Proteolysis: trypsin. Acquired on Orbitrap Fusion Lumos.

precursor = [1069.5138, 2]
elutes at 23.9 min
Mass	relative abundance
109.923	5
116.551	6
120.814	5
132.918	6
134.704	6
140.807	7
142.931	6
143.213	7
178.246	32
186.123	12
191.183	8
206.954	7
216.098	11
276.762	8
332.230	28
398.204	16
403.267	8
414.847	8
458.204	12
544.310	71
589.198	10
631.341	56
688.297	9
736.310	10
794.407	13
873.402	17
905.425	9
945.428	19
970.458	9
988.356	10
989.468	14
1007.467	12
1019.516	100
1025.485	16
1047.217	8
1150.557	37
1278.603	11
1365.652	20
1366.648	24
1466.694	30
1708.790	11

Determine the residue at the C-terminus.
K, that is, lysine.

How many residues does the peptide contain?
Its length is 19 residues.

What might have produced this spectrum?
LTNTNQTSQMPQYSPDGKK
Match confidence: 99%

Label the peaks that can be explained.
m/z 186.123: int GK
m/z 216.098: int TN
m/z 332.230: y(3)
m/z 398.204: int PDGK
m/z 544.310: y(5)
m/z 631.341: y(6)
m/z 688.297: int PQYSPD
m/z 794.407: y(7)
m/z 905.425: y(16)^2
m/z 970.458: b(9)-H2O
m/z 1019.516: y(9)
m/z 1150.557: y(10)
m/z 1365.652: y(12)
m/z 1366.648: y(12) 13C
m/z 1466.694: y(13)
m/z 1708.790: y(15)

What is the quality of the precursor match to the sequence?
Computed m/z 1069.5128, giving +1.0 ppm error.

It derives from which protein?
Tricorn protease homolog (CUB97_03705, A0A2M8M8C2), residues 400 to 418; number of other genes with the same peptide: 13.

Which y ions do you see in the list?
y3, y5, y6, y7, y9, y10, y12, y13, y15 and y16.

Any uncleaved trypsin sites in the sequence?
Missed sites: 1, after K18.